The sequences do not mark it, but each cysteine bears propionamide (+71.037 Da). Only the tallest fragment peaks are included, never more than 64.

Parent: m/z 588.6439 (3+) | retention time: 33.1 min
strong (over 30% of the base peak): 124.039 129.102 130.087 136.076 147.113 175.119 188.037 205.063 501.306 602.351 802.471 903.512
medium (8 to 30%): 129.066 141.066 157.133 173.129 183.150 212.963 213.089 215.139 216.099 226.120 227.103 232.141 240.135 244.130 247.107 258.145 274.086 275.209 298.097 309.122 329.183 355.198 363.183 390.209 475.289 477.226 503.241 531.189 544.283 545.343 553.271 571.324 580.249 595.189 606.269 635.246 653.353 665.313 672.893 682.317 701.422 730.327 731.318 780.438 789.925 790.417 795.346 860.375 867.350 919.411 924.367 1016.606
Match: GM[Oxidation]SQTNLITTVTPEKK
Estimated probability: 99%
Formula: C74H130N20O27S | Monoisotopic mass: 1762.9135 Da | Error: -2.1 ppm | Bond coverage: 11 of 15 | Species: Bos taurus | Measured neutral mass: 1762.910 Da
Explained peaks:
129.102 y1-H2O
130.087 y1-NH3
141.066 b2-CH4SO
147.113 y1
205.063 b2
274.086 b3-H2O
275.209 y2
329.183 internal-TNL
355.198 internal-PEK
501.306 y4
602.351 y5
635.246 b6
672.893 y12++
701.422 y6
730.327 b7-H2O
780.438 y14++
802.471 y7
903.512 y8
1016.606 y9

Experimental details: The biological source of the sample is Bos taurus. Recorded for this sample: strain: German Holstein; material: kidney cortex and medulla; medium: total mixed ration, 15% crude protein. Protein digestion was performed with trypsin. The mass spectrometer was Q Exactive HF.